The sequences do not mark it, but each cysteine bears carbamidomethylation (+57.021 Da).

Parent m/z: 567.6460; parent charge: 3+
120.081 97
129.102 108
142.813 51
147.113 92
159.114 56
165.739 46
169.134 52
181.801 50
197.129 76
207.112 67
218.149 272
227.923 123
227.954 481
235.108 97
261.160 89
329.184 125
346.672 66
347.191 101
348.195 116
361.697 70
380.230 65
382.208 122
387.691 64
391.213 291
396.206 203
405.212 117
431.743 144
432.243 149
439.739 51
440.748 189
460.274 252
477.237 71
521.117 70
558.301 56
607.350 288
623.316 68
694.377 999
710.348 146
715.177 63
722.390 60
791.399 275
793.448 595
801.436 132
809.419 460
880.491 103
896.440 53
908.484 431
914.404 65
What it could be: {"VPGPKQDSVVSFLEAK": "near certain, 99%"}
Modified residues: none
Chemical formula: C77H125N19O24
Calculated monoisotopic mass: 1699.9145 Da
Precursor error: +1.0 ppm
Share of listed intensity explained: 70%
Bond coverage: 11 of 15
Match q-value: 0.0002
Protein match: Carnitine O-acetyltransferase (Crat, A0AAX6PDB6)
Protein positions: 238-253
Species: Heterocephalus glaber
Neutral mass: 1699.916 Da
Stretches of unproven order: G3-Q6, S11-F12
Ions assigned:
immonium F 120.08
y1-H2O 129.10
y1 147.11
a2 169.13
b2 197.13
int SF-CO 207.11
y2 218.15
int SF 235.11
int FL 261.16
y3-H2O 329.18
y3 347.19
int SFL 348.20
b7^2 361.70
int PGPK 380.23
b8-H2O^2 396.21
b8^2 405.21
y4 460.27
int SFLE 477.24
b6 607.35
int PGPKQD 623.32
y6 694.38
b7 722.39
b8-H2O 791.40
y7 793.45
y15^2 801.44
b8 809.42
a9 880.49
b9 908.48

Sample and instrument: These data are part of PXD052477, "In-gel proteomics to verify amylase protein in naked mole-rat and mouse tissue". Species listed for the study: Mus musculus and Heterocephalus glaber. The sample: extract: in-gel tryptic digest. Enzyme used for proteolysis: trypsin. Instrument used: Orbitrap Exploris 480. Fragmentation used: HCD.